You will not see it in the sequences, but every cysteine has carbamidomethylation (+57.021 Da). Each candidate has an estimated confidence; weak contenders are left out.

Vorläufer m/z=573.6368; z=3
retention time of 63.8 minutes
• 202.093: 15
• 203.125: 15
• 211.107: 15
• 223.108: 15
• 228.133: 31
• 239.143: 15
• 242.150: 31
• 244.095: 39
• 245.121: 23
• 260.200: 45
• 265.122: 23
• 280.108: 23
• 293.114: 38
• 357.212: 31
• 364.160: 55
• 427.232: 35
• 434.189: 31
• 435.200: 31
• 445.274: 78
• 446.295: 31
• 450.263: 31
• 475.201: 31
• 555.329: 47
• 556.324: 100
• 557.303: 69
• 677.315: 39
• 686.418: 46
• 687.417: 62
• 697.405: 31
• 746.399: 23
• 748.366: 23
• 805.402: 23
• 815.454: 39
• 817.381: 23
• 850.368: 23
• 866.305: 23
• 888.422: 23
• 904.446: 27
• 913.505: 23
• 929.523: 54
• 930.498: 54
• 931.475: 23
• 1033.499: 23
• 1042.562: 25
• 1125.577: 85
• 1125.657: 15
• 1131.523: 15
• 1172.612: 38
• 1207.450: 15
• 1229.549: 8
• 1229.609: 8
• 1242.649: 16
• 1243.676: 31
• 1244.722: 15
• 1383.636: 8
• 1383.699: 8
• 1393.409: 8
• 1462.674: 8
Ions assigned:
ion	m/z
y2 +IK	260.200
y4 +GQ	445.274
y6 +LQ	686.418
y7 +E	815.454
y8 +N	929.523
y11 +AEL	1242.649
b6	677.315
b8 +LN	904.446
b9 +E	1033.499
internal-LQGQ	427.232
Sequence: AIYEAELNELQGQIK (firm)
Elemental formula: C76H123N19O26 | Precursor mass error: -0.1 ppm | Bonds covered: 7 of 14 | Residues the ladder does not order: A1-E4, A5-E6, L10-Q11, G12-Q13, I14-K15

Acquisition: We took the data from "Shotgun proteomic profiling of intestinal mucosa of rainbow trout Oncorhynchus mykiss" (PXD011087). The biological material was derived from Oncorhynchus mykiss. Experimental condition: material: posterior intestinal mucosa; treatment: Yersinia ruckeri biotype 2 (A7959-11) bath exposure; time: 3 days post exposure; extract: FASP tryptic digest. The proteins had been digested by trypsin. Spectra from TripleTOF 5600.